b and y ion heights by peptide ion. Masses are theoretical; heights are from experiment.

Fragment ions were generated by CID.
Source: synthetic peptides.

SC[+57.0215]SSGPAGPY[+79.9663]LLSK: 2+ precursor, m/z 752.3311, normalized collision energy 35
234.145/50 = y2
248.070/90 = b2
335.102/80 = b3
347.229/60 = y3
422.134/30 = b4
429.212/30 = y7(2+)
460.313/40 = y4
464.731/20 = y8(2+)
479.155/40 = b5
513.257/100 = y9(2+)
541.768/50 = y10(2+)
576.208/30 = b6
585.284/100 = y11(2+)
628.800/559 = y12(2+)
647.245/240 = b7
703.343/110 = y5
704.267/170 = b8
708.815/260 = y13(2+)
800.395/300 = y6
801.320/90 = b9
857.417/999 = y7
928.454/70 = y8
1025.507/519 = y9
1044.349/30 = b10
1082.528/370 = y10
1157.433/80 = b11
1169.560/310 = y11
1256.592/230 = y12
1270.517/140 = b12
1357.549/100 = b13

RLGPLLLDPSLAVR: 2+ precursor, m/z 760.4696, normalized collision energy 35
642.393/969 = y6
878.546/999 = b8
1246.752/10 = b12
1345.820/30 = b13

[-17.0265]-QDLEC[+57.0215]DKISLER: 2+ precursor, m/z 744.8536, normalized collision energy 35
304.162/50 = y2
340.150/130 = b3
373.232/20 = y6(2+)
417.246/80 = y3
469.193/150 = b4
504.278/999 = y4
510.761/390 = y8(2+)
575.282/120 = y9(2+)
617.362/519 = y5
629.224/50 = b5
631.824/849 = y10(2+)
689.338/10 = y11(2+)
860.484/310 = y7
872.345/30 = b7
985.430/310 = b8
1020.514/250 = y8
1072.462/30 = b9
1149.557/40 = y9
1185.546/20 = b10
1314.588/50 = b11

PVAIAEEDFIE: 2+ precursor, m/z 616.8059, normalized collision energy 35
261.145/120 = y2
268.166/30 = b3
381.250/30 = b4
408.213/20 = y3
452.287/60 = b5
523.240/100 = y4
581.329/360 = b6
652.282/300 = y5
710.372/140 = b7
781.325/60 = y6
825.399/70 = b8
852.362/70 = y7
965.446/40 = y8
972.467/569 = b9
1085.551/999 = b10

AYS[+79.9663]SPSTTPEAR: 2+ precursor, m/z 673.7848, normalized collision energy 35
235.108/90 = b2
246.156/100 = y2
375.199/10 = y3
402.106/80 = b3
429.719/60 = y8(2+)
472.251/999 = y4
473.235/200 = y9(2+)
489.138/50 = b4
556.735/40 = y10(2+)
573.299/360 = y5
586.191/10 = b5
638.266/40 = y11(2+)
761.379/80 = y7
774.271/10 = b7
858.432/989 = y8
875.318/40 = b8
945.464/190 = y9
1101.414/30 = b10
1112.462/90 = y10
1172.451/10 = b11

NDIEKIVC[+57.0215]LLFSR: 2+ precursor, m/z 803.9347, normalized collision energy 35
262.151/20 = y2
343.161/150 = b3
409.219/110 = y3
472.204/130 = b4
486.745/10 = b8(2+)
504.289/10 = y8(2+)
522.303/150 = y4
543.287/40 = b9(2+)
568.336/130 = y9(2+)
599.829/10 = b10(2+)
600.299/50 = b5
632.858/50 = y10(2+)
635.388/70 = y5
673.363/60 = b11(2+)
689.400/280 = y11(2+)
713.383/310 = b6
716.879/20 = b12(2+)
746.913/40 = y12(2+)
795.418/999 = y6
812.451/40 = b7
894.487/769 = y7
972.482/30 = b8
1007.571/639 = y8
1085.566/40 = b9
1135.666/260 = y9
1198.650/90 = b10
1264.708/180 = y10
1345.718/30 = b11
1377.792/10 = y11
1432.750/20 = b12